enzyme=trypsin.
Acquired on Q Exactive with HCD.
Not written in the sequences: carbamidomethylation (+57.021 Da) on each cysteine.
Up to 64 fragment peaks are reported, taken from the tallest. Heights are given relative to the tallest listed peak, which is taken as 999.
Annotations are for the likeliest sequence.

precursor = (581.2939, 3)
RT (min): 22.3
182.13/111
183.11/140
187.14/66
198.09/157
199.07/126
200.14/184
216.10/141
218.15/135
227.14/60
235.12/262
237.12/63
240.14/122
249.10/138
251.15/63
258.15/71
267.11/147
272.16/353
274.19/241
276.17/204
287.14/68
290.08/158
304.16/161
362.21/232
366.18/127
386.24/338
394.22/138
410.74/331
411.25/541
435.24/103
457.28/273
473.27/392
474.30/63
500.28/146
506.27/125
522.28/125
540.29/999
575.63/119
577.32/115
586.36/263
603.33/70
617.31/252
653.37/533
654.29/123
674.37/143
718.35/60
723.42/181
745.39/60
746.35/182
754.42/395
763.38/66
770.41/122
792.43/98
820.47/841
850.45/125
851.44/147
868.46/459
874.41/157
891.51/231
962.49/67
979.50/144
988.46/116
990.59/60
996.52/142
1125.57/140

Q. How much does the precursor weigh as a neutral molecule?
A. Mass (neutral) 1740.860 Da, computed as (m/z − 1.00728) × 3.

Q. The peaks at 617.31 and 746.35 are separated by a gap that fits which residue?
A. Peak-to-peak difference 129.04; matches glutamate (E), residue mass 129.04.

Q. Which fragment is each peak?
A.
y2+ +VR	274.19
y3+ +H	411.25
y4+ +E	540.29
y5+ +I	653.37
y6+ +T	754.42
y7+ +N	868.46
y8+ +Q	996.52
y9+ +E	1125.57
b2+ +KA	200.14
b5+ +SGL	457.28
b6+ +C	617.31
b7+ +E	746.35
b8+ +Q	874.41
b9+ +N	988.46
y3-NH3+	394.22
y4-H2O+	522.28
y7-H2O+	850.45
y7-NH3+	851.44
y8-NH3+	979.50
b2-H2O+	182.13
b2-NH3+	183.11
a7+	718.35
int NT-H2O	198.09
int NT	216.10
int SGL-H2O	240.14
int EH-H2O	249.10
int SGL	258.15
int EH	267.11
int CE	290.08
int EHV	366.18

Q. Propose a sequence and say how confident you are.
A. KASGLCEQNTIEHVR - confident

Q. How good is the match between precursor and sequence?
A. Calc. m/z 581.2932, error +1.2 ppm.